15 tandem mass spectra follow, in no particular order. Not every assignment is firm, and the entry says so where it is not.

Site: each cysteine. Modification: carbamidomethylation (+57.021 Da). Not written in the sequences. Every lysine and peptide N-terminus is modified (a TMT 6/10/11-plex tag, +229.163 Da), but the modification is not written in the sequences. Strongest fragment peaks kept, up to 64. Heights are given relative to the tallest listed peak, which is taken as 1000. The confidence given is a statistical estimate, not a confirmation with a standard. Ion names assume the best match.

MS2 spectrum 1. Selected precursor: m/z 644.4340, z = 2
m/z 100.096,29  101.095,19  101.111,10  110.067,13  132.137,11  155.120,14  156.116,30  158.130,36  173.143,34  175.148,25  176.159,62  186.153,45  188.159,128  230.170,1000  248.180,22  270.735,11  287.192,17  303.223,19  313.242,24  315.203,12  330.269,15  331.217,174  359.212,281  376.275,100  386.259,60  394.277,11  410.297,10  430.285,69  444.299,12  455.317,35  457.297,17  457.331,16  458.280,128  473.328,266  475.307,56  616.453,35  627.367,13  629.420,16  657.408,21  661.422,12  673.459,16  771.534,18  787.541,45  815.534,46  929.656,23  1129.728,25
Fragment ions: no ion series assigned
Peptide: no peptide assigned

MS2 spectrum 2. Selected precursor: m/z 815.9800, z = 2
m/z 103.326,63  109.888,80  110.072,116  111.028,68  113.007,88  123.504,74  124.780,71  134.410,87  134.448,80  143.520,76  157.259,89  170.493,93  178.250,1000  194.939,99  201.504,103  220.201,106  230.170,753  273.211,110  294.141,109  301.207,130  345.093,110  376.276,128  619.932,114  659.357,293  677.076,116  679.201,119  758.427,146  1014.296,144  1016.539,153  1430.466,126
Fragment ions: 376.276 -> y1+ +K, 301.207 -> b1+ +A, 659.357 -> b4+ +QTE, 758.427 -> b5+ +V, 273.211 -> a1+, 230.170 -> whole tag
Peptide: AQTEVQLQQK, probability 0.80

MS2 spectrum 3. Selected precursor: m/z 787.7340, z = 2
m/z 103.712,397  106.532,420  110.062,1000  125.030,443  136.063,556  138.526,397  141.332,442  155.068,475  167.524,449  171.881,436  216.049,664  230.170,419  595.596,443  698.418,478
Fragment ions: no ion series assigned
Peptide: not identified

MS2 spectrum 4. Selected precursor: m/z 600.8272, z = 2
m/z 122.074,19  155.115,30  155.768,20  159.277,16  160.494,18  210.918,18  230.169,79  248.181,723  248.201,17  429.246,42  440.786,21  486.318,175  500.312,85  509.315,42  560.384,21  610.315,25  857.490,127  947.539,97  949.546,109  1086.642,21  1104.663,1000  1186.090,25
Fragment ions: no ion series assigned
Peptide: no peptide assigned

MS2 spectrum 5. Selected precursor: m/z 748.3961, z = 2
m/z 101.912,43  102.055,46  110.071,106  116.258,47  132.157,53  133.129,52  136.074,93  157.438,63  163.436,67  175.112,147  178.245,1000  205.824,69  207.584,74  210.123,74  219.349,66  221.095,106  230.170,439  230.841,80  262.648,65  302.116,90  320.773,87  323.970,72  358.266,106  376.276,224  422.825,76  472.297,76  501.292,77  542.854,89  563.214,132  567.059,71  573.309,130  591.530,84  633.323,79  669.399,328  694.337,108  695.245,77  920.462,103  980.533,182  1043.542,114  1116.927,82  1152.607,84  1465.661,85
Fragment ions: no ion series assigned
Peptide: not identified

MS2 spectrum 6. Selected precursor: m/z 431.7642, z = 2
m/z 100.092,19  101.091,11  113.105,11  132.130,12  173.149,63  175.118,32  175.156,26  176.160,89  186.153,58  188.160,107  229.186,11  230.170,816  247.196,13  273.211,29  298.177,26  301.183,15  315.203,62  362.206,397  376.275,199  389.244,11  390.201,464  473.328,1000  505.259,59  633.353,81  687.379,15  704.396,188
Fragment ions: no ion series assigned
Peptide: unknown

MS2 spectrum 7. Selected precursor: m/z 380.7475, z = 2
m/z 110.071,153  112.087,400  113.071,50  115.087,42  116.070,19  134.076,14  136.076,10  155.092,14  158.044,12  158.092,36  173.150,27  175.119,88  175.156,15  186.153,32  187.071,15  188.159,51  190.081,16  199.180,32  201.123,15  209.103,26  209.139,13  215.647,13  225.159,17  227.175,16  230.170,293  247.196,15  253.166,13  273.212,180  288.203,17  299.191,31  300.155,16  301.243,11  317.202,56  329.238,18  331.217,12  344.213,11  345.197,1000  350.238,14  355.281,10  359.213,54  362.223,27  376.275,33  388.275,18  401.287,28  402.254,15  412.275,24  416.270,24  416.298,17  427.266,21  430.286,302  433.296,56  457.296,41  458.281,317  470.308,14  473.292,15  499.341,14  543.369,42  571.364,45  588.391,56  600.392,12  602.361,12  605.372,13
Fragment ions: no ion series assigned
Peptide: none found

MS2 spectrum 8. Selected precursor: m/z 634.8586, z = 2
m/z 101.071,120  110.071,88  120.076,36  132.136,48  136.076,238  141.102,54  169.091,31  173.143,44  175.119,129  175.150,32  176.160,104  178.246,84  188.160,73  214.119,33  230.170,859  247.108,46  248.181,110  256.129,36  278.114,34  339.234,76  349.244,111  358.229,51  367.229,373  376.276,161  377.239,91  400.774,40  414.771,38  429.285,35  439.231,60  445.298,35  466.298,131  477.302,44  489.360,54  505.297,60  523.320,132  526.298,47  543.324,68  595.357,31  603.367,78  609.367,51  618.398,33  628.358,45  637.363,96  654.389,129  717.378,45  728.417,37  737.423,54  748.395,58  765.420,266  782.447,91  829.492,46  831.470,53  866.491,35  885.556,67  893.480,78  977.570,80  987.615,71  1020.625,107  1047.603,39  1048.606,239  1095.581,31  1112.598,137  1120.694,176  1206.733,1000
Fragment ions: no ion series assigned
Peptide: no confident match

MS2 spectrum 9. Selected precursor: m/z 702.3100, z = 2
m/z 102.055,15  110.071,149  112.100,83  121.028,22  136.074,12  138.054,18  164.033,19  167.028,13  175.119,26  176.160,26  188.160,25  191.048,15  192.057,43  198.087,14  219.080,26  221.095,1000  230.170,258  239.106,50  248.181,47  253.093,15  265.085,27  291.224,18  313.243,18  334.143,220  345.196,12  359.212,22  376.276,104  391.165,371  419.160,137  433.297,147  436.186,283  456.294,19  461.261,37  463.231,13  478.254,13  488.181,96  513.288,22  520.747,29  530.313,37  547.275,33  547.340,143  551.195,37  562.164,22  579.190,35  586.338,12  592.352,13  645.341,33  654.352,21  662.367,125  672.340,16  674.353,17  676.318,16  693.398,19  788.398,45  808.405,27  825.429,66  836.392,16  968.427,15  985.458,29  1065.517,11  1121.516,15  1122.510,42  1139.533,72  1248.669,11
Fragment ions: no ion series assigned
Peptide: none found

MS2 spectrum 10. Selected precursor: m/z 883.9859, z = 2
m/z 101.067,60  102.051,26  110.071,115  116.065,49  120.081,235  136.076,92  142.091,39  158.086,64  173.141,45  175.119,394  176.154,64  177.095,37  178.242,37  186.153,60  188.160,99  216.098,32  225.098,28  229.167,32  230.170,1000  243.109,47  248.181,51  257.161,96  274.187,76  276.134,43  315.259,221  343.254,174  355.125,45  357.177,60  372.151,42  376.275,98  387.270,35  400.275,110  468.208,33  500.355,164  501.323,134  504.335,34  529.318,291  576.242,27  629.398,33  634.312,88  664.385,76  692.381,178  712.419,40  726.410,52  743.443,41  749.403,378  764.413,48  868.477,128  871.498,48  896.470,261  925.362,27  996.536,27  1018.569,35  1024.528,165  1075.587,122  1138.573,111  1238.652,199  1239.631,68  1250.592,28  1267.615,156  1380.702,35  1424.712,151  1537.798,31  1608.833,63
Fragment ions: no ion series assigned
Peptide: no peptide assigned

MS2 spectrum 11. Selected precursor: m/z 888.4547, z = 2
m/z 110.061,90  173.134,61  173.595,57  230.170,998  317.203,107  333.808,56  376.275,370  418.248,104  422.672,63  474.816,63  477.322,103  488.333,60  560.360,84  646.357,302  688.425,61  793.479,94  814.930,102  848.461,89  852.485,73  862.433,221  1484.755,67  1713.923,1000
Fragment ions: no ion series assigned
Peptide: no confident match

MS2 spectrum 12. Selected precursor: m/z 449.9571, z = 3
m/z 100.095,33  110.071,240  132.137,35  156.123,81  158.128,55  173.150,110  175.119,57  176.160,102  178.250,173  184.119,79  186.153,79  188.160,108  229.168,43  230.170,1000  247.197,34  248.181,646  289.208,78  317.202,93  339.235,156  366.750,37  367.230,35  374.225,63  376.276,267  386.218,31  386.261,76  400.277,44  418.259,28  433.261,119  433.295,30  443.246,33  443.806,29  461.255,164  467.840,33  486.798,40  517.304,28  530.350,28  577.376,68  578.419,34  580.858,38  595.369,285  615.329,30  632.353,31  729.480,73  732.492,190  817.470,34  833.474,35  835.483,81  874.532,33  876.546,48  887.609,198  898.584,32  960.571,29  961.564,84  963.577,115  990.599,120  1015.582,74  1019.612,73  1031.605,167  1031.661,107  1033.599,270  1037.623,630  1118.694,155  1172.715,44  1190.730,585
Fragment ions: 376.276 -> y1+ +K, 887.609 -> y4+ +PGK, 1031.661 -> y6+ +GS, 317.202 -> b1+ +S, 374.225 -> b2+ +G, 461.255 -> b3+ +S, 615.329 -> b5+ +PG, 486.798 -> b6++ +K, 443.246 -> b3-H2O+, 289.208 -> a1+, 433.261 -> a3+, 230.170 -> whole tag
Peptide: SGSPGKK, probability 0.65

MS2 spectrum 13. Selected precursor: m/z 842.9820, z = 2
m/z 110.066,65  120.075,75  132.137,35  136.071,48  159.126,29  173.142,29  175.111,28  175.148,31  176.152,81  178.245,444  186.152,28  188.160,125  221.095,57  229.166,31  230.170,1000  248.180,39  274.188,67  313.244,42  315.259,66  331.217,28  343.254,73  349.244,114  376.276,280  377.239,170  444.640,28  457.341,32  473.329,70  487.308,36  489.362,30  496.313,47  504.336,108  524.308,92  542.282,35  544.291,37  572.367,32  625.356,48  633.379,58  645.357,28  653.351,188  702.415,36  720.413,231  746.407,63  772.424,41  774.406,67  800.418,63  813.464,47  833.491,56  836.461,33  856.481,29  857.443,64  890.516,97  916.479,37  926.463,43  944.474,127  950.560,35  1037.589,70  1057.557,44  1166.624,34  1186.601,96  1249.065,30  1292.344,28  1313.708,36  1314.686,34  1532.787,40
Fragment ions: no ion series assigned
Peptide: not identified

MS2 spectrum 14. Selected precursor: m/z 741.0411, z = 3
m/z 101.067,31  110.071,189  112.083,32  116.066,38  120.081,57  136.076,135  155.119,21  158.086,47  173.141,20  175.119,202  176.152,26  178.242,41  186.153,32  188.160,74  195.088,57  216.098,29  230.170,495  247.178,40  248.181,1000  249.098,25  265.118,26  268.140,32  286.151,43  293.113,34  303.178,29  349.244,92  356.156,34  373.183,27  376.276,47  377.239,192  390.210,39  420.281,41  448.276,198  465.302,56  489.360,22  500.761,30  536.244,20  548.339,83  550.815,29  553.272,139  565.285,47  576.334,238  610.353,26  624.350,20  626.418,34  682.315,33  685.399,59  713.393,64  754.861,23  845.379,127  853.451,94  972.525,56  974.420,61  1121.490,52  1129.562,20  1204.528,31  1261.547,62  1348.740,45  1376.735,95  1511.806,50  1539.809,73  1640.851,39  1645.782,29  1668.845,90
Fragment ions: no ion series assigned
Peptide: not identified

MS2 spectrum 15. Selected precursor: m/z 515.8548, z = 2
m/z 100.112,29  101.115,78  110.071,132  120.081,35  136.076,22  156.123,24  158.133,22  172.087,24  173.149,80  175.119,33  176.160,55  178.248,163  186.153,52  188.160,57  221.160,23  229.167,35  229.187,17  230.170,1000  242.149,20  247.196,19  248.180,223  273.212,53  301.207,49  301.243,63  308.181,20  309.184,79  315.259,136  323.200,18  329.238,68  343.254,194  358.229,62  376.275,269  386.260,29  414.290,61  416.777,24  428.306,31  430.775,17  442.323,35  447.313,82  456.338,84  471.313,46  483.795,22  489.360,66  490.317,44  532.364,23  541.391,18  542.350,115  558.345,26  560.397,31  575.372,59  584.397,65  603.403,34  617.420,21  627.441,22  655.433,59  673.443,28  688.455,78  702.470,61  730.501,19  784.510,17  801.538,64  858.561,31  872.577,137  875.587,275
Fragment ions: no ion series assigned
Peptide: none found

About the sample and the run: Origin (species): Homo sapiens. The study measures time-resolved protein secretion of the hepatocyte cell lines HepG2 and HepaRG after acute-phase stimulation with IL1b or IL6, using short serum-free collection windows over several days. It also tests ADAM and matrix metalloprotease inhibitors, such as TAPI-0, for their effect on cell surface shedding. Samples were multiplexed with TMT labels. The protease used was trypsin. The mass spectrometer was Q Exactive.